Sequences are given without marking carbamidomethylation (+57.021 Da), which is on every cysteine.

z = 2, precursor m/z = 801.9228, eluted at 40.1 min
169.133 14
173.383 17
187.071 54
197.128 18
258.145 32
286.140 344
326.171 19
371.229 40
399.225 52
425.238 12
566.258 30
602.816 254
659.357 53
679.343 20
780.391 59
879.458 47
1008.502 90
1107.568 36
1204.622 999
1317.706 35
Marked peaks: 1204.62: y10, 286.14: b3, 602.82: y10++, 1008.50: y8, 780.39: y6, 187.07: b2, 659.36: y11++, 399.23: b4, 879.46: y7, 371.23: a4, 1107.57: y9, 1317.71: y11, 258.15: a3, 566.26: y4, 679.34: y5, 326.17: internal PVE, 197.13: internal PV, 169.13: internal PV-CO, 425.24: internal PVEV
Best candidate: GQ[Deamidated]VIPVEVTIFEDR, probability 0.98
Elemental formula: C72H115N17O24; Calculated mass: 1601.8301 Da; Mass error: +0.6 ppm; Source protein: Large ribosomal subunit protein uL11 (rplK, A0A0D8FX04); Location: 52-65; Protein's organism: Ferrimicrobium acidiphilum; Neutral mass: 1601.831 Da

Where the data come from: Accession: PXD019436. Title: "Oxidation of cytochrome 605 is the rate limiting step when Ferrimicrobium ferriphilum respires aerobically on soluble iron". The material is from Ferrimicrobium acidiphilum DSM 19497. Sample details: strain: DSM 19497; material: cells. Protein digestion was performed with trypsin. Acquisition: HCD on Orbitrap Fusion.